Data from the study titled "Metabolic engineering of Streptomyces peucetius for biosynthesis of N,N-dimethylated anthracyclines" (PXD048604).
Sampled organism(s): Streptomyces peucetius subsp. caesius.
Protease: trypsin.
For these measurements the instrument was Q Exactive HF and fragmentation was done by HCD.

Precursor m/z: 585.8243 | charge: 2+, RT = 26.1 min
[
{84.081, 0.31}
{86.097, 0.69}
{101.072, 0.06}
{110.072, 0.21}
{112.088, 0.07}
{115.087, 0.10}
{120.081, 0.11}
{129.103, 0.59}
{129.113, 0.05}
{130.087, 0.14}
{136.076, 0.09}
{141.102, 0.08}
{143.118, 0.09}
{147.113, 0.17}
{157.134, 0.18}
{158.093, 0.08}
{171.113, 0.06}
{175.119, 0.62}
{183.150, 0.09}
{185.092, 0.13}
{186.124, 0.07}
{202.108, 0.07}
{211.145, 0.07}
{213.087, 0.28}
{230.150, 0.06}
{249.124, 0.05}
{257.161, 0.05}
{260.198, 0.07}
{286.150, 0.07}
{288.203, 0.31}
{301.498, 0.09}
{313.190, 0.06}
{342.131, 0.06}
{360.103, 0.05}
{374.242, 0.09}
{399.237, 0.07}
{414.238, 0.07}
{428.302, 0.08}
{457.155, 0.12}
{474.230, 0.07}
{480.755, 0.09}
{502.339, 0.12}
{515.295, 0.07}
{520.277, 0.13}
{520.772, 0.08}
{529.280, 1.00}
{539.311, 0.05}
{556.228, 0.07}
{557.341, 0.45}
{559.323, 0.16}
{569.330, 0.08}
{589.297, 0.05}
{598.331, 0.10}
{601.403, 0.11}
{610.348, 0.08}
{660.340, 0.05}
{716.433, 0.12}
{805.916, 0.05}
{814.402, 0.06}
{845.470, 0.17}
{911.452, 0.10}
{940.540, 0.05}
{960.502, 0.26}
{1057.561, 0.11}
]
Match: IPDEDVKNLK
Match confidence: 99%
Also possible: n/a
Modifications: none
Cleavages seen: 9 of 9
Protein: Acyl carrier protein (acpP, A0ABY6I4N9)
Protein positions: 59-68
Stretches of unproven order: none
Ion assignments: imm K-NH3 at 84.081, imm L/I at 86.097, y1-H2O at 129.103, y1-NH3 at 130.087, y1 at 147.113, a2 at 183.150, b2 at 211.145, y2 at 260.198, int(PDE) at 342.131, int(DED) at 360.103, y3 at 374.242, y7-H2O++ at 414.238, int(PDED) at 457.155, y8++ at 480.755, y4 at 502.339, y9-H2O++ at 520.277, y9-NH3++ at 520.772, y9++ at 529.280, int(PDEDV) at 556.228, y5 at 601.403, y6 at 716.433, y7 at 845.470, b8 at 911.452, y8 at 960.502, y9 at 1057.561